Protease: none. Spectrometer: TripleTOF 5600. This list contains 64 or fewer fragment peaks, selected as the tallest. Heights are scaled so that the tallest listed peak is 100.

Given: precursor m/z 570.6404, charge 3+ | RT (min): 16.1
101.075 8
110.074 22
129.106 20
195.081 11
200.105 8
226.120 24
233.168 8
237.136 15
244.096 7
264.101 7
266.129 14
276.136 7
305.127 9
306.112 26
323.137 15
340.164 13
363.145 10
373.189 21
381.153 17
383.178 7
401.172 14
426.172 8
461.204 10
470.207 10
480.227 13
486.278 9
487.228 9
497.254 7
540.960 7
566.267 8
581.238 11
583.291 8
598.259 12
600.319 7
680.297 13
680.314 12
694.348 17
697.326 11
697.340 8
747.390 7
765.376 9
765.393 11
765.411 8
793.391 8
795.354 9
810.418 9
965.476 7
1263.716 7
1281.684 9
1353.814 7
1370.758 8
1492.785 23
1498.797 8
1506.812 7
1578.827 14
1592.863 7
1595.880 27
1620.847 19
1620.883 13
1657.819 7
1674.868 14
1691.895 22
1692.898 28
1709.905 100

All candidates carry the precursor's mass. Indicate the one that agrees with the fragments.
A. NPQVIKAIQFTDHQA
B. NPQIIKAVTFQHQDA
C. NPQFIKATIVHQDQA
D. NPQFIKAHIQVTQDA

C.

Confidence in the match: secure
Peaks accounted for: 110.074 = immonium H, 195.081 = b2-NH3, 200.105 = y2-H2O, 323.137 = b3-NH3, 340.164 = b3, 373.189 = PQF internal, 381.153 = HQD internal, 461.204 = y4, 470.207 = b4-NH3, 480.227 = VHQD internal, 486.278 = PQFI internal, 487.228 = b4, 581.238 = y5-NH3, 583.291 = b5-NH3, 598.259 = y5, 600.319 = b5, 680.297 = y6-NH3, 697.326 = y6, 793.391 = y7-NH3, 810.418 = y7, 965.476 = y9-NH3, 1370.758 = y12, 1492.785 = b13, 1498.797 = y13, 1578.827 = y14-NH3, 1592.863 = a14, 1595.880 = y14, 1620.847 = b14, 1709.905 = p